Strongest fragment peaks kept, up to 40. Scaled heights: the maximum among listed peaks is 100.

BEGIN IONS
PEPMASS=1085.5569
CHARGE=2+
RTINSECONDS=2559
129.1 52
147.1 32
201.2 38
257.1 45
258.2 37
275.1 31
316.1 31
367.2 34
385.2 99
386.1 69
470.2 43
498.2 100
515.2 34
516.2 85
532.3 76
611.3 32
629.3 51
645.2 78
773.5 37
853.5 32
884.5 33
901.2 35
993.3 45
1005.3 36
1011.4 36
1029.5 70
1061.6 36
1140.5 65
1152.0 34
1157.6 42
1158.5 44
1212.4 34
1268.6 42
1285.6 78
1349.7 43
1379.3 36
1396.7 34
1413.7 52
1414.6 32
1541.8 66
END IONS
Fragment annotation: 498.2 (b(5)-H2O), 385.2 (b(4)-H2O), 516.2 (b(5)), 645.2 (y(5)), 1285.6 (y(10)), 532.3 (y(4)), 1029.5 (y(8)), 1541.8 (y(12)), 1413.7 (y(11)), 129.1 (y(1)-H2O), 629.3 (b(6)), 257.1 (y(2)-H2O), 1157.6 (y(9)), 773.5 (y(6)), 884.5 (y(14)²⁺), 1414.6 (y(11) iso1), 147.1 (y(1)), 611.3 (b(6)-H2O), 316.1 (b(3)), 275.1 (y(2))
Likeliest peptide: SDLSLIQQQQQQQLQEQK (0.99)
PTMs: none
Formula: C90H152N28O34
Precursor error: -1.5 ppm
Explained intensity: 58%
Bond coverage: 13 of 17
Protein match: Isoform 2 of Protein FAM171B (Fam171b, Q14CH0-2)
Residues whose order the peaks leave open: S1-L3, Q15-E16

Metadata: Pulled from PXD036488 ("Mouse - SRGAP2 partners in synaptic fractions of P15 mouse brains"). Sampled organism(s): Mus musculus. Recorded for this sample: strain: Swiss; material: brain synaptic membrane fraction; time: postnatal day 15; extract: co-immunoprecipitation, on-bead tryptic digest. For digestion, trypsin was used. Instrument: Orbitrap Fusion (fragmentation by HCD). Fragment masses are of low resolution, good to about 0.5 m/z.